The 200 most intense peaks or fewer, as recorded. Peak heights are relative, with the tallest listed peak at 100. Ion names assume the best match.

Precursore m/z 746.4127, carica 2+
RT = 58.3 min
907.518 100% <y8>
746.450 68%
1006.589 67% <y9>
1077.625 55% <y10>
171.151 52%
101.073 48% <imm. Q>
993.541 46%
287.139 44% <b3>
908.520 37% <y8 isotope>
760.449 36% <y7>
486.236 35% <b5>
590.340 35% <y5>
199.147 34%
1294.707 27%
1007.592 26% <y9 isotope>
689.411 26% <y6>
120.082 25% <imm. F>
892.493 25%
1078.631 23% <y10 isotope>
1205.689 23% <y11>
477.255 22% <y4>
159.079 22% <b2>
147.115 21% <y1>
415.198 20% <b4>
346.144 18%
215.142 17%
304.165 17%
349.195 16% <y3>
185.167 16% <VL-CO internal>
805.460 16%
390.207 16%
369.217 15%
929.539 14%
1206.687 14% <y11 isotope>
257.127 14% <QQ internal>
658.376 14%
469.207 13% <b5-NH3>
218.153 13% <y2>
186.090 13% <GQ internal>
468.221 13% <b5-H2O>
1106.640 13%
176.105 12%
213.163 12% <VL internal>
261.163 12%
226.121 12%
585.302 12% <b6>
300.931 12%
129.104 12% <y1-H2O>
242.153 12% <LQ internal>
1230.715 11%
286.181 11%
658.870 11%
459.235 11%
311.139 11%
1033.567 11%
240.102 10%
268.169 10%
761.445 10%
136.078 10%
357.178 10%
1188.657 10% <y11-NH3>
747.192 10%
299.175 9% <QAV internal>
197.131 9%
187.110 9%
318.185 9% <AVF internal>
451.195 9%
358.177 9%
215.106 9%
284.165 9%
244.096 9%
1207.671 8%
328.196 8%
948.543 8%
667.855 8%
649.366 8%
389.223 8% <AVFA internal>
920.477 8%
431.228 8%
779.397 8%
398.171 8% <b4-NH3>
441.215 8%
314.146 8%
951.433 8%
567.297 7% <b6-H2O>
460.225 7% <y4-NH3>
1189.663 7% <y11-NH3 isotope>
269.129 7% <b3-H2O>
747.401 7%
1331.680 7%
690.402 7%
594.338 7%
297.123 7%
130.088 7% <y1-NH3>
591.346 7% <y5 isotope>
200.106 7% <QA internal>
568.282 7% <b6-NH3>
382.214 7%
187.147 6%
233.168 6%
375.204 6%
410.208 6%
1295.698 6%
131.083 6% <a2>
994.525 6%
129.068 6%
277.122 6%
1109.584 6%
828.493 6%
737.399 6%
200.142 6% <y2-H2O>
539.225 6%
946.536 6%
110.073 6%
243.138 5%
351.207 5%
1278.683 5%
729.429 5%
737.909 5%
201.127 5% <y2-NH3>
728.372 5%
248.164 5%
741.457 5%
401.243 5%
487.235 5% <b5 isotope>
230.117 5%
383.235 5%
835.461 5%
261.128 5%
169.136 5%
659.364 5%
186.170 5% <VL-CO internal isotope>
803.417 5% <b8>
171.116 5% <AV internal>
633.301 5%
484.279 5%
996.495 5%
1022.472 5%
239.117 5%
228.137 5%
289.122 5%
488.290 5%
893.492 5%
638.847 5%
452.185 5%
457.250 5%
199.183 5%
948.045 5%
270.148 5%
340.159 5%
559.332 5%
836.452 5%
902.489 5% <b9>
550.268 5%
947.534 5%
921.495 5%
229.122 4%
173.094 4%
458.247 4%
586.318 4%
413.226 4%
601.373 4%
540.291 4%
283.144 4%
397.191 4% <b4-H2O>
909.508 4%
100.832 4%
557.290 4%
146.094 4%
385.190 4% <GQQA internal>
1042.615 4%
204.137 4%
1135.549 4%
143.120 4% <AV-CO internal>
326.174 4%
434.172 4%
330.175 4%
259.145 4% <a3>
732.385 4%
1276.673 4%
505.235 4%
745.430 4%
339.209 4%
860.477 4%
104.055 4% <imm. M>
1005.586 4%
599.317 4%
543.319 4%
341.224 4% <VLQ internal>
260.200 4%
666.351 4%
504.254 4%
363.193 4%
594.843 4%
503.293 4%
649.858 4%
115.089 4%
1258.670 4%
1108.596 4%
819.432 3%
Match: TGQQAVFAVLQMAK
Certainty: 99%
Other candidates: none
PTMs: none | Calculated mass: 1490.7915 Da | Matched intensity: 46% | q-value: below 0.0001 | Measured neutral mass: 1490.811 Da
Probable second peptide in the scan: VVSTLTSGVEM(+15.99)LLK [z=2] - b2 199.147, y2 260.200, b3 286.181, y5 649.366, y7 805.460, y8 892.493, y9 993.541, y11 1207.671, y12 1294.707

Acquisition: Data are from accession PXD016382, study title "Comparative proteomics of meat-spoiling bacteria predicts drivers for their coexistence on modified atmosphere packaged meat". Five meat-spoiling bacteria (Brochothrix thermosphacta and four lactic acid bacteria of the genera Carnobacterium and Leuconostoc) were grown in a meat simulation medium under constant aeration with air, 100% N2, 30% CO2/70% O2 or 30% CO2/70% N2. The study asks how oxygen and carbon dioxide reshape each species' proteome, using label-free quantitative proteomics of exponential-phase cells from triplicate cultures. Sample details: material: bacterial cells; medium: meat simulation medium; time: exponential growth phase. Protein cleavage by trypsin. Instrument = Q Exactive HF-X; fragmentation = HCD.